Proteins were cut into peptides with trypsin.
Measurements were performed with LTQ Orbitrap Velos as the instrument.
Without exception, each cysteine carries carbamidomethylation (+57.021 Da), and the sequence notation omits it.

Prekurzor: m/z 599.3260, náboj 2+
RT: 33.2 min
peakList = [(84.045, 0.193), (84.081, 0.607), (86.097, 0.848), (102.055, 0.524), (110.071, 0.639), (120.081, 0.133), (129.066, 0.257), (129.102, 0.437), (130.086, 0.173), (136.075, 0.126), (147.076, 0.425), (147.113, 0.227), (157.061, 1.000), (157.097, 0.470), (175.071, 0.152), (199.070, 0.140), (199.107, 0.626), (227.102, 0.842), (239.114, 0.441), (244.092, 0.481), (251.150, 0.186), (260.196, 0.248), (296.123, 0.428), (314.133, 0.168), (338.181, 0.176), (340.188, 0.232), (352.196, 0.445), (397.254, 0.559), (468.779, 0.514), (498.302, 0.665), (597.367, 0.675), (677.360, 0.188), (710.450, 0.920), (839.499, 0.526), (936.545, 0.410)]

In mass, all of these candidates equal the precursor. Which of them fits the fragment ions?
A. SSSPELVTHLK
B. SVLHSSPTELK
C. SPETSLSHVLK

Pick A, SSSPELVTHLK. The b and y ion matches total 10 for A, 2 for B and 3 for C.

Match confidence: confident, 99%
Interpreted peaks: y1 +K (147.113) | y2 +L (260.196) | y3 +H (397.254) | y4 +T (498.302) | y5 +V (597.367) | y6 +L (710.450) | y7 +E (839.499) | y8 +P (936.545) | y8^2 (468.779) | b2 +SS (175.071) | y1-H2O (129.102) | y1-NH3 (130.086) | b2-H2O (157.061) | b3-H2O (244.092) | a2 (147.076) | internal PE-CO (199.107) | internal PE (227.102) | internal TH (239.114) | internal HL (251.150) | internal SPE-H2O (296.123) | internal SPE (314.133) | internal VTH (338.181) | internal PEL (340.188) | internal THL (352.196) | internal PELVTH (677.360) | Imm-E-H2O (84.045) | Imm-K-NH3 (84.081) | Imm-L/I (86.097) | Imm-E (102.055) | Imm-H (110.071)